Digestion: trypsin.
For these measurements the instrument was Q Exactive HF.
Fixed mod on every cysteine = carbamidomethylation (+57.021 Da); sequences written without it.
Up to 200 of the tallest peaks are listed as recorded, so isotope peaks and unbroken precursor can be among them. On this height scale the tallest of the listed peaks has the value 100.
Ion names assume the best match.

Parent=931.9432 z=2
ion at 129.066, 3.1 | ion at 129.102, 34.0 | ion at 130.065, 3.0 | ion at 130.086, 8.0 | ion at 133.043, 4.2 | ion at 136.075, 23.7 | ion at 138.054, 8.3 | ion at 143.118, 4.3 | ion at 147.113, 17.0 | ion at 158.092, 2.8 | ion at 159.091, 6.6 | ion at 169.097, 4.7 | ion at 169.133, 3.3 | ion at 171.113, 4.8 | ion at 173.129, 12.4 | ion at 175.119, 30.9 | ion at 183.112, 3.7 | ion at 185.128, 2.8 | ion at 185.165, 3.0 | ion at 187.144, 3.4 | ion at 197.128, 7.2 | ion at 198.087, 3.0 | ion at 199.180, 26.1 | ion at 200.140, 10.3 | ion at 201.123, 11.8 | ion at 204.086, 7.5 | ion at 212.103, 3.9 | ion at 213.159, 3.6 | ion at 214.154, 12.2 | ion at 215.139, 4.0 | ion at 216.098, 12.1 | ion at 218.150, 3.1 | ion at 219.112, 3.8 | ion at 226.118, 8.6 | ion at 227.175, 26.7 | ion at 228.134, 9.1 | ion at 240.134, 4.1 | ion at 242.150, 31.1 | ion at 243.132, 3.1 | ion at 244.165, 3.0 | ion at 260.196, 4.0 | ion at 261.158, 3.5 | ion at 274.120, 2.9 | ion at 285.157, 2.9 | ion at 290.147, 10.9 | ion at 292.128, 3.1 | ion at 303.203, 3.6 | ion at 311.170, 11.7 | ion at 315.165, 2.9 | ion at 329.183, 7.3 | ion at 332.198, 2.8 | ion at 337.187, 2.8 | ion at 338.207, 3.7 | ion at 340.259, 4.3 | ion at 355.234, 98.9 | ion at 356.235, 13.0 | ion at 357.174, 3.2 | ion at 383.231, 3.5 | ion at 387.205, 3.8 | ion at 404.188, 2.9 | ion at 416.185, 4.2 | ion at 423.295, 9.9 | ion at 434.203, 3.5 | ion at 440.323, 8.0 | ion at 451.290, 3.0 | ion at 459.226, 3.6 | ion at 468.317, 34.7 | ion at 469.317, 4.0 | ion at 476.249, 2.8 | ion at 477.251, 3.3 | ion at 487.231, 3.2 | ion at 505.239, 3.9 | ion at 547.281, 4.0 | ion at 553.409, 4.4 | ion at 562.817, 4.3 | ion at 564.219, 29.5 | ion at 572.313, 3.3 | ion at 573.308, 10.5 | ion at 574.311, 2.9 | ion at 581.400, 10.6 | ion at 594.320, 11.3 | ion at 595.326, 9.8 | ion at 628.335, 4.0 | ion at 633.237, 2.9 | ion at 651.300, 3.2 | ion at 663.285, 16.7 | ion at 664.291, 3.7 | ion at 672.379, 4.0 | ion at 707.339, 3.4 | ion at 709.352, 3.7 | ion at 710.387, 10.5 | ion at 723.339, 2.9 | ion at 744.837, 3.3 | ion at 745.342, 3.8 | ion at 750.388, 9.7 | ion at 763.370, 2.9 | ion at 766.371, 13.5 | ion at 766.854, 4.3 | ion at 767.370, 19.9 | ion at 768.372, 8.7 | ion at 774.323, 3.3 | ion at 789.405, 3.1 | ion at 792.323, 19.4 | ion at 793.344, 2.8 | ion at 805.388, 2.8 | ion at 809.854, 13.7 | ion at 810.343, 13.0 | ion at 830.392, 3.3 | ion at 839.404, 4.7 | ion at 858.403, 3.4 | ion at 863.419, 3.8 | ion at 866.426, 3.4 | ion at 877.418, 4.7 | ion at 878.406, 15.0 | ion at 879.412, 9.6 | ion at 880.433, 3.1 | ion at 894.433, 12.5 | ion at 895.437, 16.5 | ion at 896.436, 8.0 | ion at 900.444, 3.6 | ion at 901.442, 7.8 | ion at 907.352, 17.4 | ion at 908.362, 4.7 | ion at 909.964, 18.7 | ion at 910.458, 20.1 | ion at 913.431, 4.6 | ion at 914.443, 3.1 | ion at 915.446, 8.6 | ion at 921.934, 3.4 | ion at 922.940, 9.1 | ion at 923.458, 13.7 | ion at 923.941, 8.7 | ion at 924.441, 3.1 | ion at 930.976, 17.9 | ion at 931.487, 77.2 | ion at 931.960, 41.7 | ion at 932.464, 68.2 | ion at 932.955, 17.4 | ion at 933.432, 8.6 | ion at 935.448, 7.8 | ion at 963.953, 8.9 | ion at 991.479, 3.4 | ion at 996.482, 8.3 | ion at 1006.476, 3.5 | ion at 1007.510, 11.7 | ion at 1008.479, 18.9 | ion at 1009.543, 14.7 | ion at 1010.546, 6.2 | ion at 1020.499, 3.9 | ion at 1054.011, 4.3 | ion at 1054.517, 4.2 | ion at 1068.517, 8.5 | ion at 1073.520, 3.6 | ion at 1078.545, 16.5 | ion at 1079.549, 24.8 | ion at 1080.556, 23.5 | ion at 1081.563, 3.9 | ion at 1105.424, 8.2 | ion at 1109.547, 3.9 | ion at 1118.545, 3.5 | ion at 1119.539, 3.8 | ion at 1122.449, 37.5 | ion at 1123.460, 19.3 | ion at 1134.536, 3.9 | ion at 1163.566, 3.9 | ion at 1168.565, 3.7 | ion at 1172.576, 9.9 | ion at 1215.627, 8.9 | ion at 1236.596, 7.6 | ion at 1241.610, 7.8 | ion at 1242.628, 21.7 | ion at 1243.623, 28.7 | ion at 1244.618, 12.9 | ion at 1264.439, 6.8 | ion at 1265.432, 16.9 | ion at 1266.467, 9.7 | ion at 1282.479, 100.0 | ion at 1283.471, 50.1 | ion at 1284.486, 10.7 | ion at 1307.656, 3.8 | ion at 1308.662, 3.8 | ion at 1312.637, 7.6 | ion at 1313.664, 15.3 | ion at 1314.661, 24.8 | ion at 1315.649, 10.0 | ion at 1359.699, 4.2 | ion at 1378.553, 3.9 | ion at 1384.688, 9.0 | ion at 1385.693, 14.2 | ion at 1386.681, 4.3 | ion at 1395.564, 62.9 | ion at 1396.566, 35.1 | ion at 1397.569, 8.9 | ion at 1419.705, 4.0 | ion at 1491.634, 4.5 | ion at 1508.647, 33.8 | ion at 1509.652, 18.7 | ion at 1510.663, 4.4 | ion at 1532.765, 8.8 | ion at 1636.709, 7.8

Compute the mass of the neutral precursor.
1861.872 Da, which is the difference m/z − 1.00728 multiplied by 2.

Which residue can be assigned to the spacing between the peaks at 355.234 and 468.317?
The spacing comes out at 113.083. That corresponds to leucine or isoleucine (L/I), residue mass 113.084.

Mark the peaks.
imm. C(cam) = 133.043, y1-NH3 = 158.092, y1 = 175.119, internal NT-H2O = 198.087, a2 = 199.180, internal LQ-CO = 214.154, internal NT = 216.098, b2 = 227.175, internal LQ = 242.150, internal LC = 274.120, y2 = 290.147, b3-NH3 = 338.207, b3 = 355.234, b3 13C = 356.235, internal LLC = 387.205, y3 = 404.188, a4 = 440.323, b4-NH3 = 451.290, b4 = 468.317, b4 13C = 469.317, a5 = 553.409, y4 = 564.219, b5 = 581.400, y5 = 663.285, y5 13C = 664.291, y6-H2O = 774.323, y6 = 792.323, y13-H2O²⁺ = 809.854, y13-NH3²⁺ = 810.343, y7 = 907.352, y7 13C = 908.362, precursor-H2O²⁺ = 922.940, y9-NH3 = 1105.424, y9 = 1122.449, y9 13C = 1123.460, y10 = 1282.479, y10 13C = 1283.471, y10 13C2 = 1284.486, y11 = 1395.564, y11 13C = 1396.566, y11 13C2 = 1397.569, y12-NH3 = 1491.634, y12 = 1508.647, y12 13C = 1509.652, y12 13C2 = 1510.663, y13 = 1636.709

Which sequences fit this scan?
LLQLLCNTDEVCNDR - very high, 99%

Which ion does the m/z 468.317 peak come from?
That's b4 at m/z 468.317, in other words the first 4 residues (LLQL), charge 1+.

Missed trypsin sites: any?
It has none.

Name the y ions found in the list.
y1, y2, y3, y4, y5, y6, y7, y9, y10, y11, y12 and y13.